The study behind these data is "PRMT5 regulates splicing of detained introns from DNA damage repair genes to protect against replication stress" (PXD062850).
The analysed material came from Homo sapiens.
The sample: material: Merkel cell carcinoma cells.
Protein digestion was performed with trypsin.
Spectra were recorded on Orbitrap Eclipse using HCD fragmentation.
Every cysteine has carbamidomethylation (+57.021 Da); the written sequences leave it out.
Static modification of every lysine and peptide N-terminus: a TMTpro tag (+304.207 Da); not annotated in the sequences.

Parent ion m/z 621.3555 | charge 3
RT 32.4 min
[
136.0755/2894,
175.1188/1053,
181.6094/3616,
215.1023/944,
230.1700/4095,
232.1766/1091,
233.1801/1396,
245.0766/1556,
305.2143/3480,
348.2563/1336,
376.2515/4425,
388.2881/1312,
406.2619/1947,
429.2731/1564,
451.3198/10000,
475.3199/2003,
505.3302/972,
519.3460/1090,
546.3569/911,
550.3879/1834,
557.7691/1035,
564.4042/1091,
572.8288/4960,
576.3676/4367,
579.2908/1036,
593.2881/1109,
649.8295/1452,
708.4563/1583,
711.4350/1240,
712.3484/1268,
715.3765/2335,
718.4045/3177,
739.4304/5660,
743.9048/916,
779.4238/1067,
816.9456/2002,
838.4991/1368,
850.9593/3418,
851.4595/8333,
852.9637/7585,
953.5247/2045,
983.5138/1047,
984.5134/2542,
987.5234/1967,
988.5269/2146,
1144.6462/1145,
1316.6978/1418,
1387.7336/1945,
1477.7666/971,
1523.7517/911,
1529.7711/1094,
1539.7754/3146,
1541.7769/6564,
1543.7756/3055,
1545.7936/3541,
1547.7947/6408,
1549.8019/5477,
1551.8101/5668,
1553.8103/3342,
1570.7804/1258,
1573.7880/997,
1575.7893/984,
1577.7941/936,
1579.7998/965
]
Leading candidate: TLGYVDEAGTVK picked at isotope +1 - leaning
Neutral mass: 1861.045 Da (M+1 peak)
Annotation: y1 (451.3198); y2 (550.3879); y4 (708.4563); b1 (406.2619); b2 (519.3460); b3 (576.3676); b4 (739.4304); b5 (838.4991); b6 (953.5247); a4 (711.4350); Y immonium (136.0755); intact tag (305.2143)